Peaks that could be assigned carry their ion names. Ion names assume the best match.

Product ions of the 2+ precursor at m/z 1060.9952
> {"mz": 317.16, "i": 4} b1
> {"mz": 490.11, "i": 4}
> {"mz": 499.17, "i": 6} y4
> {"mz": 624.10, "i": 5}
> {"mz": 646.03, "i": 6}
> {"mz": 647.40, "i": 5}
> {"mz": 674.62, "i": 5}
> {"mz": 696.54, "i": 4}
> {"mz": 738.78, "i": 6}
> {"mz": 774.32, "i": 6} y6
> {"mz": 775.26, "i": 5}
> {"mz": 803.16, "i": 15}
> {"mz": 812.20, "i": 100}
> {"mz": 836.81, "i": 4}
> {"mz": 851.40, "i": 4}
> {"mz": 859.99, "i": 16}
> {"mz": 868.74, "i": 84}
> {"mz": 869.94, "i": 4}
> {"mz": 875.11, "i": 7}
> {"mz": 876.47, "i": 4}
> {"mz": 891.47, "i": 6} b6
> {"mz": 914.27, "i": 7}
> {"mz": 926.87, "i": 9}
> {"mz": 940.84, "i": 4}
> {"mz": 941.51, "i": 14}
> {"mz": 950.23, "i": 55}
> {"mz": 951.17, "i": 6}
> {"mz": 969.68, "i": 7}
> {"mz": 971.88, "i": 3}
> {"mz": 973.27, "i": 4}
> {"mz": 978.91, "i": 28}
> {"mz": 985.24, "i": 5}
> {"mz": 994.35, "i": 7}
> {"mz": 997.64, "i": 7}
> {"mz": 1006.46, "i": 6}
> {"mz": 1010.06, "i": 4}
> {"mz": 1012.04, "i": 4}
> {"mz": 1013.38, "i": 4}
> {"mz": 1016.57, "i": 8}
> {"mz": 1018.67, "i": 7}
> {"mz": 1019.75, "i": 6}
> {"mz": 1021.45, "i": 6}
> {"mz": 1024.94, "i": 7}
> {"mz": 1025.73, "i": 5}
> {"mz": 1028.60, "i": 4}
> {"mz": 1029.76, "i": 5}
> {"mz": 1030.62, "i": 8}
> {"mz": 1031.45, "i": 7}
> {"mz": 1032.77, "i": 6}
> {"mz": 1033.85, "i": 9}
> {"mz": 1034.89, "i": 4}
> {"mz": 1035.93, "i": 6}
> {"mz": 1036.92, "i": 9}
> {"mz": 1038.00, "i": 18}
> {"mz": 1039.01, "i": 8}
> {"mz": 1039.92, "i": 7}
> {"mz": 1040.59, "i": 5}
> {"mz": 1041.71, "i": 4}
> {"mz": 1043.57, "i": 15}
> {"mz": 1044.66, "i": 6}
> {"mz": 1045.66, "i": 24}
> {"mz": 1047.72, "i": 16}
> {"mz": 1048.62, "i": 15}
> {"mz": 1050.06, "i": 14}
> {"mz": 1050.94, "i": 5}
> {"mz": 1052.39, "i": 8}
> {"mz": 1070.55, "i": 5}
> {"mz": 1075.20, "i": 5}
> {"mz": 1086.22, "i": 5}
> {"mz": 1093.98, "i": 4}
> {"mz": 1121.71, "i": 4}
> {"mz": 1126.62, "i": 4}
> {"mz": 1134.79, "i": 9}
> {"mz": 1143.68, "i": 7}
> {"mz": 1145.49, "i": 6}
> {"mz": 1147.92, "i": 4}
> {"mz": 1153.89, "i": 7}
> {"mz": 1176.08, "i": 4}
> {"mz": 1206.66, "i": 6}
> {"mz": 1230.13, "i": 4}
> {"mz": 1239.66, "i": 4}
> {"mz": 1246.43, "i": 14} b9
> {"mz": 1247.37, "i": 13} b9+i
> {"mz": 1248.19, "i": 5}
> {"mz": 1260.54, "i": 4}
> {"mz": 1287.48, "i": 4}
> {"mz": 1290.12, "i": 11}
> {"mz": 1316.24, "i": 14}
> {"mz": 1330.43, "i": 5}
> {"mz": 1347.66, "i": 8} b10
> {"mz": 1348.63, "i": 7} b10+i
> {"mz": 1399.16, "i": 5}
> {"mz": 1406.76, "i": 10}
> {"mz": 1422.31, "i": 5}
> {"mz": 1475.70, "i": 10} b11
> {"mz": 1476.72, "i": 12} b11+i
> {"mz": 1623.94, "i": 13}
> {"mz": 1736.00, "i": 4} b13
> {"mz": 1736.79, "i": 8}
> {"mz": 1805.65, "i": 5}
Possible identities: {"[TMT6plex]-SPDDSC[Carbamidomethyl]NQLTQFLYGF": "80%"}
Neutral mass: 2119.976 Da

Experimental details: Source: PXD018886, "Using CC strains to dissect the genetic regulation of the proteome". Sample species: Mus musculus. Recorded for this sample: material: liver; strain: Collaborative Cross inbred strains (mixed); mixed: 10 Collaborative Cross mice of both sexes plus pooled reference channel. Digestion protease: trypsin. Peptides were fragmented with CID and the spectra were recorded on Orbitrap Fusion Lumos. Expect fragment mass errors of up to 0.5 m/z.